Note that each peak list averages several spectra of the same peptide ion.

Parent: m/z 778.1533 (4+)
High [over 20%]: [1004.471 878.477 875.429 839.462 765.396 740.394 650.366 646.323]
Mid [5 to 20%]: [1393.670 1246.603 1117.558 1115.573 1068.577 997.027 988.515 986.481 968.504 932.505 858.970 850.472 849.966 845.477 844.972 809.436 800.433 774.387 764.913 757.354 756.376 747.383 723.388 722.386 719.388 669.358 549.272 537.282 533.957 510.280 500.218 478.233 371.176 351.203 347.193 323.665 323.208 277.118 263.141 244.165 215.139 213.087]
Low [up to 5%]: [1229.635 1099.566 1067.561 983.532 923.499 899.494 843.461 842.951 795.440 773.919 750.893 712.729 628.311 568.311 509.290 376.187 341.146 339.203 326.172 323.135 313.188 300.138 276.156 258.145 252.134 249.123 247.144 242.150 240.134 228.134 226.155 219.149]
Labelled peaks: 646.323 -> y6, 878.477 -> b8, 875.429 -> y8, 1004.471 -> y9, 765.396 -> b7, 650.366 -> b6, 277.118 -> internal FE, 1117.558 -> y10, 351.203 -> b4, 537.282 -> b5, 858.970 -> b16++, 757.354 -> y7-NH3, 997.027 -> b18++, 347.193 -> y3, 809.436 -> b15++, 850.472 -> a8, 774.387 -> y7, 800.433 -> b15-H2O++, 478.233 -> y4, 323.208 -> a4, 764.913 -> b14-H2O++, 500.218 -> internal PAMAE, 747.383 -> b7-H2O, 723.388 -> b13++, 849.966 -> b16-H2O++, 988.515 -> b18-NH3++, 1246.603 -> y11, 323.665 -> y6++, 932.505 -> b17++, 756.376 -> y7-H2O, 669.358 -> internal PKDVQT, 371.176 -> internal PAMA, 1393.670 -> y12, 549.272 -> y5, 300.138 -> internal PAM, 276.156 -> y2, 249.123 -> internal FE-CO, 568.311 -> internal PKDVQ, 923.499 -> b17-H2O++, 258.145 -> y2-H2O, 773.919 -> b14++, 509.290 -> a5, 326.172 -> internal DIP, 628.311 -> y6-H2O, 228.134 -> internal VQ, 247.144 -> internal VF, 226.155 -> internal PK, 376.187 -> internal VFE, 219.149 -> internal VF-CO, 252.134 -> b3
Putative IDs:
- PGPVWIDIPKDVQTAVFEIETQPAMAEK (99%)
Chemical formula: C142H221N33O43S | Calculated mass: 3108.5842 Da | Matched intensity: 74% | Backbone bonds with an ion: 20 of 27 | Protein's organism: Escherichia coli

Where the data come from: Origin (species): Escherichia coli. Fragment ions were generated by HCD.